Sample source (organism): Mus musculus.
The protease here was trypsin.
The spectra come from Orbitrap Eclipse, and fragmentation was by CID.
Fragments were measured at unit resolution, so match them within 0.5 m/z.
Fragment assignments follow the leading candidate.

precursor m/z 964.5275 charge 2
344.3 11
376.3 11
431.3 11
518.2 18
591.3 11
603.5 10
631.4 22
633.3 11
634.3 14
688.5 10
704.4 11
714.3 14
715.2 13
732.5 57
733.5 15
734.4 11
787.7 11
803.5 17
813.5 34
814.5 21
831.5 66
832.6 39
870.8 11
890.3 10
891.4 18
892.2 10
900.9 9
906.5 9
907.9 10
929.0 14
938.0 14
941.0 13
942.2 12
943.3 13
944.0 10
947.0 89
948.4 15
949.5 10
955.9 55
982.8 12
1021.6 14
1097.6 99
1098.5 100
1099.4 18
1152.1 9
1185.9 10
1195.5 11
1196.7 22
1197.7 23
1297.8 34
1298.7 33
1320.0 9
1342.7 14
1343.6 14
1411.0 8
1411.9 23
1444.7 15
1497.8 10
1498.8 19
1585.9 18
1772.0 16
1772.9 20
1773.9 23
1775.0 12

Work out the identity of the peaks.
344.3  b1
431.3  b2
518.2  b3
591.3  y5-H2O
603.5  a4
631.4  b4
704.4  a5 or y6-H2O
714.3  b5-H2O
732.5  b5
733.5  b5+i
803.5  a6
813.5  b6-H2O
831.5  b6
832.6  b6+i
955.9  precursor-H2O^2
1097.6  y9
1196.7  y10
1297.8  y11
1298.7  y11+i
1411.0  y12
1497.8  y13

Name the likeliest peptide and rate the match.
{"(tmt)-NSSLTVPMFLSLFSR": 0.99}

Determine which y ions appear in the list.
y9, y10, y11, y12 and y13.

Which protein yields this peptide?
Myb-binding protein 1A (Mybbp1a, Q7TPV4), residues 985 to 999.

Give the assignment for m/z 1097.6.
Assignment for m/z 1097.6: y9, i.e. the last 9 residues (PMFLSLFSR), charge 1+.

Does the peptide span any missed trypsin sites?
None present.